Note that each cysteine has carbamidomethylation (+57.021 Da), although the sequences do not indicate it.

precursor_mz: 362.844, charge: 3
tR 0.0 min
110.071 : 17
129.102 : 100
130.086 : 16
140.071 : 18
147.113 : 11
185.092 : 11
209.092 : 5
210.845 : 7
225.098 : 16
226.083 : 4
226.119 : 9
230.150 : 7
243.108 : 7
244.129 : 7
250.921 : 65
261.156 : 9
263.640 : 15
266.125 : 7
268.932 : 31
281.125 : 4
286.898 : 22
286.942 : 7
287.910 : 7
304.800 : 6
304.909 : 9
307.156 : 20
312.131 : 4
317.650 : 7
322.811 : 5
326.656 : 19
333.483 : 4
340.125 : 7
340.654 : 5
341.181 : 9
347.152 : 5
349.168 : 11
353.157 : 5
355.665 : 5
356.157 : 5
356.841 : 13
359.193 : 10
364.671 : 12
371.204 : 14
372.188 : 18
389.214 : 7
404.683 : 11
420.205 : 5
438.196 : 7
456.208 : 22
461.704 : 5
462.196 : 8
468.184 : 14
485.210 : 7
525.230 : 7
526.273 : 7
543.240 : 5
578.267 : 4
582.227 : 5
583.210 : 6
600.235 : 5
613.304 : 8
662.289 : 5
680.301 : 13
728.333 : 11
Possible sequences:
1. ETKN[Deamidated]SHQNK, probability 99%
Modified residues: deamidation on N4
Molecular formula: C43H71N15O18
Matched intensity: 54%
Neutral mass: 1085.510 Da
Order not fixed by the main ion series: E1-K3
Identified fragments:
110.071 imm. H
129.102 y1-H2O
130.086 y1-NH3
147.113 y1
244.129 y2-NH3
261.156 y2
263.640 y4^2+
307.156 y5^2+
340.125 internal N[Deamidated]SH
340.654 b6-H2O^2+
341.181 b3-H2O
353.157 internal SHQ
355.665 y6-H2O^2+
356.157 y6-NH3^2+
356.841 prec-H2O^3+
359.193 b3
364.671 y6^2+
371.204 y3-H2O
372.188 y3-NH3
389.214 y3
404.683 b7-H2O^2+
420.205 y7-NH3^2+
456.208 b4-H2O
461.704 b8-H2O^2+
462.196 b8-NH3^2+
468.184 internal N[Deamidated]SHQ
526.273 y4
543.240 b5-H2O
613.304 y5
680.301 b6-H2O
728.333 y6

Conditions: The biological source of the sample is Homo sapiens. Protein cleavage by trypsin. Method used for fragmentation: HCD.